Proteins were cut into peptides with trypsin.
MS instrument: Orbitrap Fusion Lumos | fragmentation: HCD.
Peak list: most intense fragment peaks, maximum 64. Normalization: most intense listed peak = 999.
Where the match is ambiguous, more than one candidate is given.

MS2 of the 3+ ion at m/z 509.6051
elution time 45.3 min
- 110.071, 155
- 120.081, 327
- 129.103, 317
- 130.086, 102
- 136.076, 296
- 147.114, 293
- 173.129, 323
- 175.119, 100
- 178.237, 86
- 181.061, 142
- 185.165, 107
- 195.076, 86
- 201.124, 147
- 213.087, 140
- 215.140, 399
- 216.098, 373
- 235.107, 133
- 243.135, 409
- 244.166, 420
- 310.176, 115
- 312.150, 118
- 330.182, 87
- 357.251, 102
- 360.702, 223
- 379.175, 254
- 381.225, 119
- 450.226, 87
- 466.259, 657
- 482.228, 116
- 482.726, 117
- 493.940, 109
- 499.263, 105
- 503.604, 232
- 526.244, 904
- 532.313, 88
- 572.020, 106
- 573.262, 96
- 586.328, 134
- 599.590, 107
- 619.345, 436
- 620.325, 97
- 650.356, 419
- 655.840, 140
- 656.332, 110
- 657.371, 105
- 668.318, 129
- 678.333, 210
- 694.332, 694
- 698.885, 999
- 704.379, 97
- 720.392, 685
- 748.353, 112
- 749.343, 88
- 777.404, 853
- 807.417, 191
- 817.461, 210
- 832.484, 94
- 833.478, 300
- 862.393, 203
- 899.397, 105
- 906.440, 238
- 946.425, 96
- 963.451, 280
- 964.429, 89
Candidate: [Acetyl]-AHQFPALTSEQKK - 0.99
Chemical formula: C68H107N19O21
Cleavages seen: 8 of 12
Order not fixed by the main ion series: A1-Q3, E10-K12
Ion assignments: 110.07 (immonium H) | 120.08 (immonium F) | 129.10 (y1-H2O) | 130.09 (y1-NH3) | 147.11 (y1) | 310.18 (y5^2) | 312.15 (b5^2) | 360.70 (y6^2) | 379.18 (b3) | 503.60 (p-H2O^3) | 526.24 (b4) | 532.31 (y4) | 619.35 (y5) | 694.33 (b6) | 720.39 (y6) | 807.42 (b7) | 833.48 (y7)